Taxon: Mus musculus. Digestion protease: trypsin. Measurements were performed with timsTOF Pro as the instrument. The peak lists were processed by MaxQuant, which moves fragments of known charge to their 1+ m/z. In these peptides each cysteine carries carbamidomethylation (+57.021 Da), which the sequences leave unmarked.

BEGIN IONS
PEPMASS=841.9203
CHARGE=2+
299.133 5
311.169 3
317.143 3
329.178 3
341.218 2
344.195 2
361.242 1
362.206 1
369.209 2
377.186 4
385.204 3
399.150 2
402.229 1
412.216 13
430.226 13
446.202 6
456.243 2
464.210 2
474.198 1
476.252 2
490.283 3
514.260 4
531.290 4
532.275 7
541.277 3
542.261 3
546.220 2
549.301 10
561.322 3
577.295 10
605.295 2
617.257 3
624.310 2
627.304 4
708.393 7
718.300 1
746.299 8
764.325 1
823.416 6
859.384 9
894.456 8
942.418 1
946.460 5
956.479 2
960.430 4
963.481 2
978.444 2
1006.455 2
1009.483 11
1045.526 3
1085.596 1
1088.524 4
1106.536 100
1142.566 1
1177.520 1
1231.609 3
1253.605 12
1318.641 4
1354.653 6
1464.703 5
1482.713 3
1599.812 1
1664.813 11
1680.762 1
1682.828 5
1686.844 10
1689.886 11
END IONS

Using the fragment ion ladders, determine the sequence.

Precursor m/z = 841.9203, charge = 2+, neutral mass = 1681.826 Da.

The y series goes from the C-terminus, and its starting value is water plus a proton (19.018):
y? 361.242: +342.224 = a gap of unknown composition
y? 490.283: +129.041 = E
y? 561.322: +71.039 = A
y? 708.393: +147.071 = F
y? 823.416: +115.023 = D
y? 894.456: +71.040 = A
y? 1009.483: +115.027 = maybe D
y? 1106.536: +97.053 = P
y? 1253.605: +147.069 = F
y? 1354.653: +101.048 = T
y? 1482.713: +128.060 = Q
Step from the final y ion to the whole peptide (MH+): 200.12 = a gap that fits L/I + S, or T + V (order open)

For the b series, read from the N-terminus and start from a proton (1.007):
b? 329.178: +328.171 = a gap of unknown composition
b? 430.226: +101.048 = T
b? 577.295: +147.069 = F

Sequence with mass gaps: (200.12 Da)QTFP(115.027 Da)ADFAE(342.224 Da).

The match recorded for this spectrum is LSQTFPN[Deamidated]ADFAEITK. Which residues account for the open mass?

LS accounts for the 200.12 gap (calc. 200.116).
N[Deamidated] accounts for the 115.027 gap (calc. 115.027).
ITK accounts for the 342.224 gap (calc. 342.227).
Peptide mass: 1681.820 Da (calculated).

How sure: 0.99
Identified fragments: 299.133 [int. SQT-H2O], 311.169 [b3-H2O+], 317.143 [int. SQT], 329.178 [b3+], 361.242 [y3+], 399.150 [int. PN[Deamidated]AD], 412.216 [y7++], 430.226 [b4+], 464.210 [int. SQTF], 490.283 [y4+], 546.220 [int. PN[Deamidated]ADF], 549.301 [a5+], 561.322 [y5+], 577.295 [b5+], 617.257 [int. PN[Deamidated]ADFA], 627.304 [y11++], 708.393 [y6+], 823.416 [y7+], 894.456 [y8+], 1009.483 [y9+], 1088.524 [y10-H2O+], 1106.536 [y10+], 1253.605 [y11+], 1354.653 [y12+], 1464.703 [y13-H2O+], 1482.713 [y13+], 1682.828 [precursor+]